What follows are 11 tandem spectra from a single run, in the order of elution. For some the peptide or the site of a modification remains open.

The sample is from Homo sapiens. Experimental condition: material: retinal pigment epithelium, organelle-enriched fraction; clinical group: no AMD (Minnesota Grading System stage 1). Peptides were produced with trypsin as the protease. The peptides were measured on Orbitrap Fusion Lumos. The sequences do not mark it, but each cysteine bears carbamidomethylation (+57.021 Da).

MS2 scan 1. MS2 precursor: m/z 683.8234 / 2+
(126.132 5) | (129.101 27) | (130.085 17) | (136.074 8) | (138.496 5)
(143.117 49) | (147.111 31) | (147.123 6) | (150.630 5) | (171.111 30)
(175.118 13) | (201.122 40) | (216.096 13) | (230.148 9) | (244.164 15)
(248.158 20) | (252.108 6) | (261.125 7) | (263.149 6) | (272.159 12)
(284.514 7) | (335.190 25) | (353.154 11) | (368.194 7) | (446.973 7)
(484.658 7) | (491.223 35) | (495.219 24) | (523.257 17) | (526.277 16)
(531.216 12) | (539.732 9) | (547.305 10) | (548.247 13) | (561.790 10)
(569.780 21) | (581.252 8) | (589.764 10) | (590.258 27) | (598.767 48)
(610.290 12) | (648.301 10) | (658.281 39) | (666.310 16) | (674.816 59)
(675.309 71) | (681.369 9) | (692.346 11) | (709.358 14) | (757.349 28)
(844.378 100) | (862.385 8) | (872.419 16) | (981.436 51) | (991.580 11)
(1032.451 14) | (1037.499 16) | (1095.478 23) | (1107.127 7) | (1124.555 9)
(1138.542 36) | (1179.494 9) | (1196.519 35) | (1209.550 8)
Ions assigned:
y7	844.378
prec-NH3²⁺	675.309
prec-H2O²⁺	674.816
y8	981.436
a2	143.117
y10²⁺	598.767
int. VT	201.122
y5	658.281
y10	1196.519
y8²⁺	491.223
y1	147.111
b2	171.111
y6	757.349
y10-NH3²⁺	590.258
y1-H2O	129.101
y3	335.190
y4	495.219
y9	1095.478
y2	248.158
y1-NH3	130.085
b5	523.257
b8	872.419
a3	244.164
b7	709.358
b9	1032.451
y9²⁺	548.247
int. TN	216.096
b6	610.290
b3	272.159
int. TNH	353.154
y11²⁺	648.301
y10-H2O²⁺	589.764
y2-H2O	230.148
y9-NH3²⁺	539.732
y10-NH3	1179.494
imm(Y)	136.074
b4-H2O	368.194
int. NH	252.108
Top candidate: AVTNHSVYCSTK
Reliability: 99%
Could also be: -
Modifications: only the fixed ones | Explained intensity: 78% | Source protein: L-xylulose reductase (DCXR, Q7Z4W1) | Organism: Homo sapiens

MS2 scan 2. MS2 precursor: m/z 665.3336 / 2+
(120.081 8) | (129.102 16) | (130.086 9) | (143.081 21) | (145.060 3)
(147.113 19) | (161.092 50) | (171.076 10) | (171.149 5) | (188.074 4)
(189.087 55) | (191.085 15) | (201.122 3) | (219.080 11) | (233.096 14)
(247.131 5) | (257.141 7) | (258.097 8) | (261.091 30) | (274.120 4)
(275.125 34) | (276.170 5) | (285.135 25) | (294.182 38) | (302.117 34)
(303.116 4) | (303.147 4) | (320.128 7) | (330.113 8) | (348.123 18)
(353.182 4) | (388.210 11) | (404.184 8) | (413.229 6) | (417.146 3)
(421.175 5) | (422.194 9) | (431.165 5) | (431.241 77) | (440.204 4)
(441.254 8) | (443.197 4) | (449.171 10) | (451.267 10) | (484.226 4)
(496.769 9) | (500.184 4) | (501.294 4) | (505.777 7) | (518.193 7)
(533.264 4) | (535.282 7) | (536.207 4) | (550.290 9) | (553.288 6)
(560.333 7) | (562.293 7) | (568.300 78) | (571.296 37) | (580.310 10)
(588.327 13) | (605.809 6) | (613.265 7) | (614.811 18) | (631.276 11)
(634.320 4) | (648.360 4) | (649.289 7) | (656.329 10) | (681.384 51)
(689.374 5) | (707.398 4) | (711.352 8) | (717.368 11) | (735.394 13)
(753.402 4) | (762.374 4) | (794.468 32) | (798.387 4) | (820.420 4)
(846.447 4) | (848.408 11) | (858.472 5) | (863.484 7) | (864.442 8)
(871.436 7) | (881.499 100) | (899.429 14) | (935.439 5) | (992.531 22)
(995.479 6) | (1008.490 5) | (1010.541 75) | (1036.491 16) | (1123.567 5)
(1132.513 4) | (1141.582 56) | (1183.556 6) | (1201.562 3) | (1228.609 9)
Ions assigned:
y7	881.499
y4	568.300
y3	431.241
y8	1010.541
y9	1141.582
b2	189.087
y5	681.384
a2	161.092
y2	294.182
y9²⁺	571.296
b3-H2O	302.117
int. HH	275.125
y6	794.468
int. ME	261.091
int. HF	285.135
y8-H2O	992.531
y1	147.113
int. SME	348.123
y10²⁺	614.811
b9	1036.491
y1-H2O	129.102
int. SM-CO	191.085
b8	899.429
int. ME-CO	233.096
int. IHH	388.210
b6-H2O	631.276
int. SM	219.080
b2-H2O	171.076
prec-H2O²⁺	656.329
int. SLIH	451.267
b4	449.171
y1-NH3	130.086
y8-H2O²⁺	496.769
int. HHF	422.194
y4-H2O	550.290
y10	1228.609
int. SME-H2O	330.113
imm(F)	120.081
y7²⁺	441.254
y9-H2O²⁺	562.293
b3	320.128
b6	649.289
b5-H2O	518.193
y8²⁺	505.777
y7-H2O	863.484
a8	871.436
int. HF-CO	257.141
int. IHHF	535.282
y3-H2O	413.229
y10-H2O²⁺	605.809
b10	1183.556
a9	1008.490
y2-H2O	276.170
y9-H2O	1123.567
a4	421.175
b4-H2O	431.165
int. HH-CO	247.131
int. LIHH	501.294
b5	536.207
b7	762.374
int. SL	201.122
Top candidate: TSMESLIHHFK
Reliability: 99%
Could also be: -
Modifications: none | Explained intensity: 83% | Source protein: NADH dehydrogenase [ubiquinone] iron-sulfur protein 2, mitochondrial (NDUFS2, O75306) | Organism: Homo sapiens

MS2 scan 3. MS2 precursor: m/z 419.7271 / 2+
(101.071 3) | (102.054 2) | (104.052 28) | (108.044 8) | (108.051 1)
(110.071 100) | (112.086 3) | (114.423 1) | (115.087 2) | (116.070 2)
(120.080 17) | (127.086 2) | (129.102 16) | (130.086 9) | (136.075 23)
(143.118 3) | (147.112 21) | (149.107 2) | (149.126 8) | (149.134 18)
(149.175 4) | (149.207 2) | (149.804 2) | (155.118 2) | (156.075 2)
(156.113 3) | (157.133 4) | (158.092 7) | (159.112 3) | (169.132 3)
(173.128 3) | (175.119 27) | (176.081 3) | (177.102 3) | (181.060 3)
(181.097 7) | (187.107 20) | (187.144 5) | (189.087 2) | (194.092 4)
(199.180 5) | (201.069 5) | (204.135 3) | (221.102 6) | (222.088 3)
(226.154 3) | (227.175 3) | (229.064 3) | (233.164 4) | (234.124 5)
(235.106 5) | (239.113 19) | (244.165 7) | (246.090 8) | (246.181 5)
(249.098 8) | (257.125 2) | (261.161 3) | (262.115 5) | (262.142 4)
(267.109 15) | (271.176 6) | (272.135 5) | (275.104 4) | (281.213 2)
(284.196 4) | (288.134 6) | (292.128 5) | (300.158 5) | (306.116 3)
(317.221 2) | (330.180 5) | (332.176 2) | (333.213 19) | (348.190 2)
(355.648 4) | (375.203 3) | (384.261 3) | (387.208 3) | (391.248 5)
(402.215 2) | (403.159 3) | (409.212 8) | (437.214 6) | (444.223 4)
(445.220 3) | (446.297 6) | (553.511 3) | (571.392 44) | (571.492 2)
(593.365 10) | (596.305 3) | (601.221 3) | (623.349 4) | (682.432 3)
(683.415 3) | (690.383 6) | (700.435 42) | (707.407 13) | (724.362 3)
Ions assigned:
imm(M)	104.052
y1	147.112
y3	333.213
imm(F)	120.080
y1-H2O	129.102
y6	707.407
y5	593.365
y1-NH3	130.086
b2	246.090
y6-NH3	690.383
y4	446.297
y2	246.181
b2-NH3	229.064
Top candidate: MNFISVK
Reliability: 99%
Could also be: -
Modifications: none | Explained intensity: 21% | Source protein: Peroxisomal ATPase PEX1 (PEX1, O43933) | Organism: Homo sapiens

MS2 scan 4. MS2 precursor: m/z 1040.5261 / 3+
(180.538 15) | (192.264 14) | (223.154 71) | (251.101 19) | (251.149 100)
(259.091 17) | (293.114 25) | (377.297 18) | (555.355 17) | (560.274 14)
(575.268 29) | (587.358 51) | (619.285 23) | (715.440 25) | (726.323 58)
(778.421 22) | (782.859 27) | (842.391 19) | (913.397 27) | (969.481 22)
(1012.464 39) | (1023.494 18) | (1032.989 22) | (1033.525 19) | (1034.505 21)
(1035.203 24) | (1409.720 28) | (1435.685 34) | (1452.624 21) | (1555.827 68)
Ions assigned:
b2	251.149
a2	223.154
y13	1555.827
b12²⁺	726.323
y5	587.358
b8	1012.464
b9²⁺	575.268
b13²⁺	782.859
b7	913.397
y6	715.440
y13²⁺	778.421
prec-H2O³⁺	1034.505
int. EE	259.091
Top candidate: HLCTNTWVHSTNIPIDKEEEKPVMLK
Reliability: 90%
Could also be: -
Modifications: only the fixed ones | Explained intensity: 61% | Source protein: Inositol 1,4,5-trisphosphate-gated calcium channel ITPR1 (ITPR1, Q14643) | Organism: Homo sapiens

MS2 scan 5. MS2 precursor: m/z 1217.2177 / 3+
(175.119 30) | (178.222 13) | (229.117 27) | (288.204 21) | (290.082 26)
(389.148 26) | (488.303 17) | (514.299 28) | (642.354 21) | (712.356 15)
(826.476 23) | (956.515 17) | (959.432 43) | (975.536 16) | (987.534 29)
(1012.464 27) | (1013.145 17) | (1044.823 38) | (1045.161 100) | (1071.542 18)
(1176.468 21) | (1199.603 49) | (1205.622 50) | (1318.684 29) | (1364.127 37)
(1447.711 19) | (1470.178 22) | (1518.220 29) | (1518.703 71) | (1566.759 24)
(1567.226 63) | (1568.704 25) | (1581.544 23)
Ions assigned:
y10	1205.622
y1	175.119
y11	1318.684
y25²⁺	1518.220
y4	514.299
b2	229.117
b3	389.148
b26²⁺	1568.704
y26²⁺	1566.759
y7	826.476
y5	642.354
y2	288.204
Top candidate: VECEPPPDTQCHVTCQQHQLSYEALQPELR
Reliability: 90%
Could also be: -
Modifications: only the fixed ones | Explained intensity: 33% | Source protein: Plexin-B1 (PLXNB1, O43157) | Organism: Homo sapiens

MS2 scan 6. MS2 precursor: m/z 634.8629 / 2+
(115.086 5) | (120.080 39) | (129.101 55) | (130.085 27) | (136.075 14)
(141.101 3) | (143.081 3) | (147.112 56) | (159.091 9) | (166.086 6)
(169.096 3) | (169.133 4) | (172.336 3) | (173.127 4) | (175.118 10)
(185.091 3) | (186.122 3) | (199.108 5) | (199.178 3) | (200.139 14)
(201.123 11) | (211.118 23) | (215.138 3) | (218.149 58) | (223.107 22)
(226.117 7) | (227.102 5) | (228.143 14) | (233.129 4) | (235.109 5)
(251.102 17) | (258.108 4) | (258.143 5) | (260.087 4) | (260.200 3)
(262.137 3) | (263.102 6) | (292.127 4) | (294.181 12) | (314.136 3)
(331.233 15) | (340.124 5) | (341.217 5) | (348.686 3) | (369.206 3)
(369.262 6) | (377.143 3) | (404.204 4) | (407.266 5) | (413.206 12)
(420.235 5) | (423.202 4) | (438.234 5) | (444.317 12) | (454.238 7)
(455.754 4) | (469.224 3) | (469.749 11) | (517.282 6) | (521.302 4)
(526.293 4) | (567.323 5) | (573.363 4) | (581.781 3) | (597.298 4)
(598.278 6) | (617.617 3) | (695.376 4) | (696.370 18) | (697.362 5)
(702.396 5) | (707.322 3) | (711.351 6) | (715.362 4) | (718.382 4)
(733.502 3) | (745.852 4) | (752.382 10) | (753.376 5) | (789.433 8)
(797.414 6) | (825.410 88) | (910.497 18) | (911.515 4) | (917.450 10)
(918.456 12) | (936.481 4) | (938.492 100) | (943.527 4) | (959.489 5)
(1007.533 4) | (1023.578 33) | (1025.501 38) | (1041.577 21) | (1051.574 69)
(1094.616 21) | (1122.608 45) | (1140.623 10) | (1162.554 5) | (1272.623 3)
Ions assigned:
b8	938.492
b7	825.410
b9	1051.574
y2	218.149
y1	147.112
y1-H2O	129.101
b10	1122.608
y9-H2O	1023.578
y1-NH3	130.085
b2-NH3	211.118
y9	1041.577
a10	1094.616
b6	696.370
a8	910.497
y3	331.233
b2	228.143
y2-H2O	200.139
b7²⁺	413.206
y4	444.317
b8²⁺	469.749
y2-NH3	201.123
b4	454.238
b9-H2O²⁺	517.282
a7	797.414
int. PELEEL	711.351
b5	567.323
y6	702.396
int. PE-CO	199.108
int. PE	227.102
b9²⁺	526.293
y5	573.363
b7-H2O²⁺	404.204
int. PELE	469.224
b6²⁺	348.686
Top candidate: ARPELEELLAK
Reliability: 99%
Could also be: -
Modifications: none | Explained intensity: 65% | Source protein: Large ribosomal subunit protein mL48 (MRPL48, Q96GC5) | Organism: Homo sapiens

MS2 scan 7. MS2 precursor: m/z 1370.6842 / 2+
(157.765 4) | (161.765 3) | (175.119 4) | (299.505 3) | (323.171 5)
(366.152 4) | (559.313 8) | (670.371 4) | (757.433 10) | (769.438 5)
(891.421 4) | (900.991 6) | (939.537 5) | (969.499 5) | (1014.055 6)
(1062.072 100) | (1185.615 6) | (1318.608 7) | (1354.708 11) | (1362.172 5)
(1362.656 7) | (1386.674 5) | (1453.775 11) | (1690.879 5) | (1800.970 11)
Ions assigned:
y20²⁺	1062.072
y14	1453.775
y13	1354.708
y17	1800.970
y7	757.433
y17²⁺	900.991
int. PPQ	323.171
prec-NH3²⁺	1362.172
b14	1386.674
int. PPQPHI	670.371
y1	175.119
Top candidate: DSTGAADPPQPHIVGIQSPDQQAALAR
Reliability: 90%
Could also be: -
Modifications: none | Explained intensity: 71% | Source protein: Evolutionarily conserved signaling intermediate in Toll pathway, mitochondrial (ECSIT, Q9BQ95) | Organism: Homo sapiens

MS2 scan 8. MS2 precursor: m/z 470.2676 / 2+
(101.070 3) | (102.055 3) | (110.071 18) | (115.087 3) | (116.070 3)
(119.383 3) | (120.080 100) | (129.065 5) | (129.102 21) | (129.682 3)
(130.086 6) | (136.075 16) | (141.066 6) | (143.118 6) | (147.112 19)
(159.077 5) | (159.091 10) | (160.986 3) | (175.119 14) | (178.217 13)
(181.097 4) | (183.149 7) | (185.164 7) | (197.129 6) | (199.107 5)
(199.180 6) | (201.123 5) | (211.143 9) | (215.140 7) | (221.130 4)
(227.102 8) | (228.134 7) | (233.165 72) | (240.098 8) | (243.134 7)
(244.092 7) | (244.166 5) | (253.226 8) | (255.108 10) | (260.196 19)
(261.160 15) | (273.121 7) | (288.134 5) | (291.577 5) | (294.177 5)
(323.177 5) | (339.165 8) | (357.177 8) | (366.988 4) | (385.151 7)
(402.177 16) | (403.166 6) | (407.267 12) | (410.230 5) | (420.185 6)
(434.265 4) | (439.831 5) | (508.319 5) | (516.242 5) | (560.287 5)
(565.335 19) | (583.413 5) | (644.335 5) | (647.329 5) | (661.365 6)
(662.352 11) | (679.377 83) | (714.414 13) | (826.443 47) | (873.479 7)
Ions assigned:
imm(F)	120.080
y6	679.377
a2	233.165
y7	826.443
y1-H2O	129.102
y2	260.196
y1	147.112
y5	565.335
b2	261.160
y3	407.267
y6-NH3	662.352
int. NGT-H2O	255.108
int. NGT	273.121
int. FNGT	420.185
y1-NH3	130.086
y6-H2O	661.365
int. GT-H2O	141.066
y4	508.319
b5-NH3	516.242
int. GT	159.077
Top candidate: LFNGTFLK
Reliability: 99%
Could also be: -
Modifications: none | Explained intensity: 59% | Source protein: Vacuolar fusion protein CCZ1 homolog (CCZ1, P86791) | Organism: Homo sapiens

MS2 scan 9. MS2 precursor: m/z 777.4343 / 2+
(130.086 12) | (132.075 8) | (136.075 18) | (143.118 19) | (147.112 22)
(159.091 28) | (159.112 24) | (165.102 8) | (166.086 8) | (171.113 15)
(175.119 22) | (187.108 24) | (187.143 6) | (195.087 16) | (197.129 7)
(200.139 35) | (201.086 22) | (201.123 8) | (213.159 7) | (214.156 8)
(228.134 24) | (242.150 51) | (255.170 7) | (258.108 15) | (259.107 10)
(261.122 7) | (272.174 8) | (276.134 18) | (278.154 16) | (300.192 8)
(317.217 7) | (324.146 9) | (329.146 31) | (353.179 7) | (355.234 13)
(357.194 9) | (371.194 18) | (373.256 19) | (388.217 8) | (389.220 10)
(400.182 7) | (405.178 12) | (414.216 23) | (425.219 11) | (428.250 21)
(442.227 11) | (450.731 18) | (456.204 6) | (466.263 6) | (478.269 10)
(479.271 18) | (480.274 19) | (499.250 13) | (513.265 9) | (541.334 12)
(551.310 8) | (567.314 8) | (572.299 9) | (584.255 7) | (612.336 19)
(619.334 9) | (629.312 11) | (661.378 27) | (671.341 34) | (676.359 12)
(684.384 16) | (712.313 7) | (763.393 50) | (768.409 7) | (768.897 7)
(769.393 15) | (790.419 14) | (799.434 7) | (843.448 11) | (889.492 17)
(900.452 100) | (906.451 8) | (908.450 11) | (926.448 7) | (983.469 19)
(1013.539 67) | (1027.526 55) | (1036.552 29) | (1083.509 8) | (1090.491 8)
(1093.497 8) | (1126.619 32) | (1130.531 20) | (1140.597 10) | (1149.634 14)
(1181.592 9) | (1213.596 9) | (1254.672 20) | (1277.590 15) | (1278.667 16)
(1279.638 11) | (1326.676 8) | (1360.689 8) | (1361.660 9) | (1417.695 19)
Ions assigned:
y8	900.452
y9	1013.539
y7	763.393
y10	1126.619
a2	159.112
b2	187.108
y1	175.119
b4	428.250
y11	1254.672
y3	373.256
y8²⁺	450.731
y12²⁺	684.384
int. LQL	355.234
y6	676.359
b5	541.334
y11-NH3²⁺	619.334
b3	300.192
Top candidate: SVLQLLHSTSDVVR
Reliability: 99%
Could also be: -
Modifications: none | Explained intensity: 29% | Source protein: LisH domain-containing protein ARMC9 (ARMC9, Q7Z3E5) | Organism: Homo sapiens
Further peaks fit a co-eluting peptide: HGFNQQTLGFFMK [z=2] - y1 147.112, b2 195.087, y2 278.154, y3 425.219, b5 584.255, y5 629.312, b6 712.313, y7 843.448, b8 926.448, b9 983.469, b10 1130.531, y10 1213.596, y12 1417.695

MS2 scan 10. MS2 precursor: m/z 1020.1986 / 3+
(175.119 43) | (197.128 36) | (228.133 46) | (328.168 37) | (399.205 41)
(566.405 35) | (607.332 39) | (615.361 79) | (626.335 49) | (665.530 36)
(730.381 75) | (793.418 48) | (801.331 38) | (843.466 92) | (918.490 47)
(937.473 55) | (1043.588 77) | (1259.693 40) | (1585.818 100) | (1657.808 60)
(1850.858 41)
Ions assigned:
y14	1585.818
y7	843.466
y5	615.361
y9	1043.588
y6	730.381
b9	937.473
b6	626.335
y14²⁺	793.418
y17-NH3²⁺	918.490
b2	228.133
y1	175.119
int. PVMA	399.205
int. PVM	328.168
int. PV	197.128
Top candidate: VQPVMAPDVPATPVAPTESQTVLDALQQR
Reliability: 90%
Could also be: -
Modifications: none | Explained intensity: 74% | Source protein: Coiled-coil and C2 domain-containing protein 1B (CC2D1B, Q5T0F9) | Organism: Homo sapiens

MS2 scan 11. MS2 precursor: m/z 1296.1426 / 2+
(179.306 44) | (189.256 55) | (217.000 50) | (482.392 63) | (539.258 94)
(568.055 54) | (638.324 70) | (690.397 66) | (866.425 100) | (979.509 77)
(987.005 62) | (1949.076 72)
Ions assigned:
b9	866.425
b6	539.258
b10	979.509
b7	638.324
y6	690.397
Top candidate: AATTGHVIDIYACALDQTGLLEMK
Reliability: 60%
Could also be: something else (prob. 40%)